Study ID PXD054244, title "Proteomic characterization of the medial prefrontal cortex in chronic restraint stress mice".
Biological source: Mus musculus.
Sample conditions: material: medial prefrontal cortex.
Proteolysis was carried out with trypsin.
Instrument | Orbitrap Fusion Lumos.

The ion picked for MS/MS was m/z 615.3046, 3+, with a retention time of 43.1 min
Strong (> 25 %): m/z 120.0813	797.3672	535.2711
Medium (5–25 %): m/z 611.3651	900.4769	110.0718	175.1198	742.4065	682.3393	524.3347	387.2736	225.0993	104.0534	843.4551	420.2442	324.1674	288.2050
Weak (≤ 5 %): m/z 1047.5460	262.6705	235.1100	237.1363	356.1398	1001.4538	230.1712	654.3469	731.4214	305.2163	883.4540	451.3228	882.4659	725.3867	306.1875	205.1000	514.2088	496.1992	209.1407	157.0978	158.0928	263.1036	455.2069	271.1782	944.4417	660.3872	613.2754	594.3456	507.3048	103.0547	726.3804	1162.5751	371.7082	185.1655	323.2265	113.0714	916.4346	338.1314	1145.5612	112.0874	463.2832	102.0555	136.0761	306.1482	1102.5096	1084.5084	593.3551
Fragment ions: 175.12 = y1, 288.21 = y2, 387.27 = y3, 524.33 = y4, 262.67 = y4 2+, 611.37 = y5, 306.19 = y5 2+, 742.41 = y6, 371.71 = y6 2+, 843.46 = y7, 900.48 = y8, 1047.55 = y9, 1162.58 = y10, 420.24 = b1, 535.27 = b2, 682.34 = b3, 797.37 = b4, 944.44 = b5, 1001.45 = b6, 1102.51 = b7, 158.09 = y1-NH3, 271.18 = y2-NH3, 507.30 = y4-NH3, 593.36 = y5-H2O, 725.39 = y6-NH3, 882.47 = y8-H2O, 883.45 = y8-NH3, 654.35 = a3, 205.10 = FG internal, 209.14 = HV-CO internal, 225.10 = SH internal, 235.11 = DF-CO internal, 237.14 = HV internal, 263.10 = DF internal, 306.15 = FGT internal, 324.17 = SHV internal, 338.13 = MSH-H2O internal, 356.14 = MSH internal, 455.21 = MSHV internal, 104.05 = imm M, 110.07 = imm H, 112.09 = imm R-NH3, 120.08 = imm F, 305.22 = cleaved tag
Likeliest peptide: [+304.2071]-DDFDFGTMSHVIR
Estimated confidence: 99%
Mods: a TMTpro tag on the N-terminus
Source protein: NAD(P) transhydrogenase, mitochondrial (Nnt, Q61941)
Protein positions: 412-424
Order not shown by the fragments: none